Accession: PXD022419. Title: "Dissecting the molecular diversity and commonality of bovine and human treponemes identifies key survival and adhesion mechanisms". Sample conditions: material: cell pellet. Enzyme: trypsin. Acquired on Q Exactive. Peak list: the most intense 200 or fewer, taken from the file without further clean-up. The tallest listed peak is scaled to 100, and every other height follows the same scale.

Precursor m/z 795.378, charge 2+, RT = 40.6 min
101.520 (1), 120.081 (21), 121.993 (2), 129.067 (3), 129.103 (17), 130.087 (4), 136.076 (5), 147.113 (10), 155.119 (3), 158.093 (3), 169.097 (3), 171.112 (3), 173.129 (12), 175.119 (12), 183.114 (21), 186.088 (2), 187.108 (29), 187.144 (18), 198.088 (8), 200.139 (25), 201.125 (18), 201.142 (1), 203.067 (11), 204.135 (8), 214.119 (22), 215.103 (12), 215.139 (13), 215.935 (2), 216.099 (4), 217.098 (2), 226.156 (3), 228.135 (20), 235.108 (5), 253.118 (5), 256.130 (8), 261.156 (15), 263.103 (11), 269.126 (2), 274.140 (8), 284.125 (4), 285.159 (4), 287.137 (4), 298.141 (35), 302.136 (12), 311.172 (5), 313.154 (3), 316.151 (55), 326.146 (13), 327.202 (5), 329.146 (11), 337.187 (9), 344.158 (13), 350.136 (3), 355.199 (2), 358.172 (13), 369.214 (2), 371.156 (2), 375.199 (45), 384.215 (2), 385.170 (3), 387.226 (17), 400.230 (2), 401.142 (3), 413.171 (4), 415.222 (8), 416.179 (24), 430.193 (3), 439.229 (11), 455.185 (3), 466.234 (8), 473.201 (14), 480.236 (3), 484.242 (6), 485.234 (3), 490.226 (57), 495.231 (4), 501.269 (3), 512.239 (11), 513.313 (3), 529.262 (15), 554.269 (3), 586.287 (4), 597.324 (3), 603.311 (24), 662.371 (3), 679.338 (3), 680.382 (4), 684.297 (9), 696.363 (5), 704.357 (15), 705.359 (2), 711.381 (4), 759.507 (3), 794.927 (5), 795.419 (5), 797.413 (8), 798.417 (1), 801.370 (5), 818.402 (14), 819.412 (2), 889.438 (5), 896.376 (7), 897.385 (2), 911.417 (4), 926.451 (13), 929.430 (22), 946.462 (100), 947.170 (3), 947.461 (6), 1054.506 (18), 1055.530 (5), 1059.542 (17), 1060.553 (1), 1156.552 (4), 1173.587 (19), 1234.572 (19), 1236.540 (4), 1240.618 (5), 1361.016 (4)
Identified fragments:
- 175.119: y1 +R
- 696.363: y6
- 797.413: y7 +T
- 926.451: y8 +E
- 1054.506: y9 +Q
- 1240.618: y11 +SV
- 263.103: b2 +FD
- 350.136: b3 +S
- 158.093: y1-NH3
- 679.338: y6-NH3
- 235.108: a2
- 120.081: F immonium
- 136.076: Y immonium
- 798.417: y7 M+1
Assignment: FDSSVQETTGYVTR (fairly confident)
Modified residues: none | Molecular formula: C68H104N18O26 | Calculated monoisotopic mass: 1588.7369 Da | Share of listed intensity explained: 10% | Bonds covered: 7 of 13 | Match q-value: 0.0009 | Protein: GAF domain-containing protein (FUT82_07225, A0A0B7GTQ0) | Residues: 106-119
Likely also present: ISDVNIGANTIDNGGK, 2+, precursor 794.40. Ions: y1 147.113, b2 201.125, y2 204.135, y3 261.156, b3 316.151, y4 375.199, y5 490.226, b5 529.262, y6 603.311, y7 704.357, y8 818.402, y9 889.438, y10 946.462, y11 1059.542, y12 1173.587